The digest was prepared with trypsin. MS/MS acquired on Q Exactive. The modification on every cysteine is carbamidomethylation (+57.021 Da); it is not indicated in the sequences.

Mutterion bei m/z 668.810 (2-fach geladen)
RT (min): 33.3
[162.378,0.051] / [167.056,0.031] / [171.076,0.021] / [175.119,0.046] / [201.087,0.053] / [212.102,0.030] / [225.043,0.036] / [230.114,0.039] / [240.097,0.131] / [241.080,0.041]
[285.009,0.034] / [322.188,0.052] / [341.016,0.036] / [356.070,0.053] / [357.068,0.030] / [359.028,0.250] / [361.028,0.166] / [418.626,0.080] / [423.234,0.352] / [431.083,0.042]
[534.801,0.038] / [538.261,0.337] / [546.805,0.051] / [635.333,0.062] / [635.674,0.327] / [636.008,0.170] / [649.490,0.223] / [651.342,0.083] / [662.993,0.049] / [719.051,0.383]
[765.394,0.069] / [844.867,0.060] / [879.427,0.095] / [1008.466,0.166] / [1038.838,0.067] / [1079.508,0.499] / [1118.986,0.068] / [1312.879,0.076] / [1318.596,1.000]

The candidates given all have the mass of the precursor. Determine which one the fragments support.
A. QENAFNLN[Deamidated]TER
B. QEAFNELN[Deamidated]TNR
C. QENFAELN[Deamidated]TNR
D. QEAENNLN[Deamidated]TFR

Choose D, QEAENNLN[Deamidated]TFR.

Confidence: 99%
Assignments: y9 = 1079.508; y3 = 423.234; y4 = 538.261; y8 = 1008.466; b2-H2O = 240.097; y7 = 879.427; y5 = 651.342; y6 = 765.394; y2 = 322.188; y1 = 175.119; b2-NH3 = 241.080; a2 = 230.114